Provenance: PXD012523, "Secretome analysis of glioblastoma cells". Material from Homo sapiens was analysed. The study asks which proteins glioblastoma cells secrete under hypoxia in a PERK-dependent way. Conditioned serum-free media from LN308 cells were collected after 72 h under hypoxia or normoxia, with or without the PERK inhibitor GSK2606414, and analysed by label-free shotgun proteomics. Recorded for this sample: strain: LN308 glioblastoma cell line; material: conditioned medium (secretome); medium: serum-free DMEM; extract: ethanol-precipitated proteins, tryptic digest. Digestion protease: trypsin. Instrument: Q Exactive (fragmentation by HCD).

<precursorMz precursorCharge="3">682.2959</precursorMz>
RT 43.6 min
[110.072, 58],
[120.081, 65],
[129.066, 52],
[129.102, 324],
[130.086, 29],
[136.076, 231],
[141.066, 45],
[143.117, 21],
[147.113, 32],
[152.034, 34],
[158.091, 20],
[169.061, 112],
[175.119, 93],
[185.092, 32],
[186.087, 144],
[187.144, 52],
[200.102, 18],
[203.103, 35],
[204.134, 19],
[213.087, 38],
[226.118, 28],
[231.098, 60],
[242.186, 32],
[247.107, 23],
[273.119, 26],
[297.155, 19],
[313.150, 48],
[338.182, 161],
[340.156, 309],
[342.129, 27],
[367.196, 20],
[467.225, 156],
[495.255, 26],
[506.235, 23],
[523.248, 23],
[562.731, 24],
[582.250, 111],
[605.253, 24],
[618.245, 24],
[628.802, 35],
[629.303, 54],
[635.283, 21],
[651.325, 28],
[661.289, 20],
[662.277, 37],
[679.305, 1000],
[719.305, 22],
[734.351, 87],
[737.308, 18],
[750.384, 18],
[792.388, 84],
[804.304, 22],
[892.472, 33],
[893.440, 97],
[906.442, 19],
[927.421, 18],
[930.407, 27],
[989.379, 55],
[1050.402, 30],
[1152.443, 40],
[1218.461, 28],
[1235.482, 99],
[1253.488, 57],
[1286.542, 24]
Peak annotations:
  175.119 y1
  338.182 y2
  467.225 y3
  582.250 y4
  679.305 y5
  340.156 y5(2+)
  792.388 y6
  893.440 y7
  1286.542 y10
  930.407 y15(2+)
  186.087 b2
  273.119 b3
  989.379 b9
  1152.443 b10
  1253.488 b11
  661.289 y5-H2O
  662.277 y5-NH3
  169.061 b2-NH3
  1235.482 b11-H2O
  618.245 b11-H2O(2+)
  158.091 a2
  185.092 int(PD-CO)
  213.087 int(PD)
  342.129 int(PDE)
  136.076 immonium Y
Peptide call: GQSDENKDDYTIPDEYR
Estimated confidence: near certain
Alternatives: none
Modifications: none; Molecular formula: C85H125N23O36; Source protein: Matrin-3 (MATR3, P43243); Organism: Homo sapiens; Measured neutral mass: 2043.866 Da; Termini: one end was not made by the enzyme